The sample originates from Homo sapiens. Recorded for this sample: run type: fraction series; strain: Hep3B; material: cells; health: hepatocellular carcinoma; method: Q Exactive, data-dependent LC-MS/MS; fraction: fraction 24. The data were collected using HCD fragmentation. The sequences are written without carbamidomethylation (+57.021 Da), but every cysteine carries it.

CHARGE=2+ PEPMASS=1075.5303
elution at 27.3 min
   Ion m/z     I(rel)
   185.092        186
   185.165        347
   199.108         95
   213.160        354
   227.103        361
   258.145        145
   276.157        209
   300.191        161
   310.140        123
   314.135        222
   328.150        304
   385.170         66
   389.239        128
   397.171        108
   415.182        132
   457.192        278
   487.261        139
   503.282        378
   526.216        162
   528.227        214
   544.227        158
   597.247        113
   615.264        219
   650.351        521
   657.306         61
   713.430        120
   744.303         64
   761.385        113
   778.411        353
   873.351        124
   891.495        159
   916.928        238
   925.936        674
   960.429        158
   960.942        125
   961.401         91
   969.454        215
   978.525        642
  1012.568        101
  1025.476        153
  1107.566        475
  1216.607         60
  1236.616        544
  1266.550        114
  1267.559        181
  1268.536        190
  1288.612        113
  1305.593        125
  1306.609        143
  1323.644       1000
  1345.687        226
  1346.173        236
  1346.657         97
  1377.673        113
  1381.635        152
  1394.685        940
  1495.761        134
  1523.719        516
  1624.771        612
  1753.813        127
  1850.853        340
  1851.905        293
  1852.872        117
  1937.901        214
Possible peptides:
* LVSPETEASEESLQFNLEK, 0.99
Mods: none | Elemental formula: C93H148N22O36 | Error: +1.6 ppm | Bonds covered: 16 of 18 | Source protein: TP53-binding protein 1 (TP53BP1, Q12888) | Location: 991-1009 | Protein's organism: Homo sapiens
What each peak is: 185.092 = int SP | 185.165 = a2 | 199.108 = int PE-CO | 213.160 = b2 | 227.103 = int PE | 258.145 = y2-H2O | 276.157 = y2 | 300.191 = b3 | 310.140 = int PET-H2O | 314.135 = int SPE | 328.150 = int PET | 389.239 = y3 | 415.182 = int SPET | 457.192 = int PETE | 503.282 = y4 | 528.227 = int PETEA | 615.264 = int PETEAS | 650.351 = y5 | 761.385 = y6-NH3 | 778.411 = y6 | 891.495 = y7 | 916.928 = y16-H2O(2+) | 925.936 = y16(2+) | 960.942 = y17-NH3(2+) | 969.454 = y17(2+) | 978.525 = y8 | 1025.476 = b10-H2O | 1107.566 = y9 | 1236.616 = y10 | 1306.609 = y11-NH3 | 1323.644 = y11 | 1394.685 = y12 | 1523.719 = y13 | 1624.771 = y14 | 1753.813 = y15 | 1850.853 = y16 | 1937.901 = y17